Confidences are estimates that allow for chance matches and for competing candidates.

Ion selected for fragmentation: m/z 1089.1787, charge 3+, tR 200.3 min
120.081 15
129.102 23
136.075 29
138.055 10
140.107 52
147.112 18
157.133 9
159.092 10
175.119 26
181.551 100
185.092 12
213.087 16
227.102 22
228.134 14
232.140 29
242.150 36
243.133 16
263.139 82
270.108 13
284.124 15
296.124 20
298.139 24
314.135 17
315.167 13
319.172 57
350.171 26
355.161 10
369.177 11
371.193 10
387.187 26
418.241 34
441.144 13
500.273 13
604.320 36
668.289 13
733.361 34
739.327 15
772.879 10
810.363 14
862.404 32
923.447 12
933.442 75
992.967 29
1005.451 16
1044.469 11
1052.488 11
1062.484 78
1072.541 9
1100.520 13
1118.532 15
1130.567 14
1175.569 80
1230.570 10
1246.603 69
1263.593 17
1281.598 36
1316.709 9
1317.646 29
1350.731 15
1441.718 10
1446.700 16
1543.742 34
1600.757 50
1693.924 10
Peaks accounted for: 175.119 [y1] | 232.140 [y2] | 319.172 [y3] | 418.241 [y4] | 604.320 [y5] | 733.361 [y6] | 862.404 [y7] | 933.442 [y8] | 1062.484 [y9] | 1175.569 [y10] | 1246.603 [y11] | 1317.646 [y12] | 1543.742 [y14] | 1600.757 [y15] | 992.967 [y19^2] | 387.187 [b3] | 500.273 [b4] | 1005.451 [b8] | 1118.532 [b9] | 1281.598 [b10] | 1044.469 [y9-H2O] | 369.177 [b3-H2O] | 185.092 [b3-H2O^2] | 315.167 [b5-H2O^2] | 1100.520 [b9-H2O] | 1263.593 [b10-H2O] | 157.133 [a1] | 213.087 [int(PD)] | 227.102 [int(PE)] | 243.133 [int(LE)] | 284.124 [int(GPE)] | 296.124 [int(PDT-H2O)] | 298.139 [int(PEA)] | 314.135 [int(PDT)] | 355.161 [int(AGPE)] | 120.081 [immonium F] | 136.075 [immonium Y] | 159.092 [immonium W]
Peptide call: K[Propionyl]SDLFQDDLYPDTAGPEAALEAEEWVSGR (possible) or [Propionyl]-KSDLFQDDLYPDTAGPEAALEAEEWVSGR (possible)
Protein: Coronin-1B (CORO1B, Q9BR76)
Taxon: Homo sapiens

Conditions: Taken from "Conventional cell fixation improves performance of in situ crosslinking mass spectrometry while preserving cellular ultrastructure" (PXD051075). The study covers Escherichia coli and Homo sapiens. Conditions of this sample: strain: A549; material: cells; treatment: no fixation; dose: 1 mM labeling reagent; time: 30 min labeling; medium: Ham's F-12K with 10% FBS. The enzyme used for digestion was trypsin. Run on Orbitrap Eclipse, fragmented with HCD.